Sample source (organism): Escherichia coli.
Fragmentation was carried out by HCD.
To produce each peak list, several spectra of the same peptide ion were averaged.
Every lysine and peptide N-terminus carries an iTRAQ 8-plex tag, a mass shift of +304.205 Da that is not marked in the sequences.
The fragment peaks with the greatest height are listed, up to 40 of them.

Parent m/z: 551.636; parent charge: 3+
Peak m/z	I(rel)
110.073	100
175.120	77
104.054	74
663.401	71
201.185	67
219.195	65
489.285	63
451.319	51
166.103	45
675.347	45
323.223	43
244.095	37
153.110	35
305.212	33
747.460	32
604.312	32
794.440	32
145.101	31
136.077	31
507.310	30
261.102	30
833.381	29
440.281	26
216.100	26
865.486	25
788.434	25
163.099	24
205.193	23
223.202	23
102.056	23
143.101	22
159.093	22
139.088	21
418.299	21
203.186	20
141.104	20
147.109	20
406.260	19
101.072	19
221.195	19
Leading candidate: TTVGMALADSLNR - 0.99
Modified residues: only the fixed ones
Elemental formula: C62[13C]7H121N20[15N]O23S
Monoisotopic mass: 1651.8870 Da
Protein: Shikimate kinase 2 (aroL, P0A6E1)
Protein positions: 16-28
Order taken from the database: V3-G4, S10-N12
Ion assignments: 104.054: immonium M | 175.120: y1 | 305.212: cleaved tag | 406.260: b1 | 489.285: y4 | 507.310: b2 | 604.312: y5 | 663.401: b4 | 675.347: y6 | 788.434: y7 | 794.440: b5 | 865.486: b6